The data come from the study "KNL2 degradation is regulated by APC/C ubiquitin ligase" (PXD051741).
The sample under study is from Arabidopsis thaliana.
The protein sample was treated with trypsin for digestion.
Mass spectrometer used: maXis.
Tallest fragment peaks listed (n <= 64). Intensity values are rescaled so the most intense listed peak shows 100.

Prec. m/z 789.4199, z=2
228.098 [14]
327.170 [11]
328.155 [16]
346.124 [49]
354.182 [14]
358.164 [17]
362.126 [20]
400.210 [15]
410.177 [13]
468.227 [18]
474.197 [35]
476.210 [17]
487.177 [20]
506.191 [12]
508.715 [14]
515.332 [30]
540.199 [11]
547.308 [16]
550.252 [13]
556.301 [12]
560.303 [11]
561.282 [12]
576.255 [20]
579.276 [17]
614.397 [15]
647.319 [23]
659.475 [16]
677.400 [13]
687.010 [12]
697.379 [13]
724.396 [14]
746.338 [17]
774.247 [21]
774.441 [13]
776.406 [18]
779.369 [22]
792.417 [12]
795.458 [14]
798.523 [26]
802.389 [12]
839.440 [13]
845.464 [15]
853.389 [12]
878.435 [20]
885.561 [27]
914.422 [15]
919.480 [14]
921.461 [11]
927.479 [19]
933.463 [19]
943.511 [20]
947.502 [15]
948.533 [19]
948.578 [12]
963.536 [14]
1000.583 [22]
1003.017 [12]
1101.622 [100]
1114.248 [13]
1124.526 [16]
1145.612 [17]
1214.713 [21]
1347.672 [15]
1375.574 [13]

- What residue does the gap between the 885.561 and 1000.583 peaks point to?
  The spacing comes out at 115.022. That corresponds to aspartate (D), residue mass 115.027.

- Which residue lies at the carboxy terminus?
  Arginine [R].

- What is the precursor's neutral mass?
  (m/z − 1.00728) × 2 = 1576.825 Da.

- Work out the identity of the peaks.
  515.33 y4, 614.40 y5, 798.52 y7, 885.56 y8, 1000.58 y9, 1101.62 y10, 1214.71 y11, 346.12 b3-H2O

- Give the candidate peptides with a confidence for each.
  - MTMITDSLAVVLQR | 99%

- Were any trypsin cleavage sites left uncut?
  Missed sites: 0.

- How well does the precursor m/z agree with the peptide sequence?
  Calculated m/z 789.4231 implies an error of -4.1 ppm.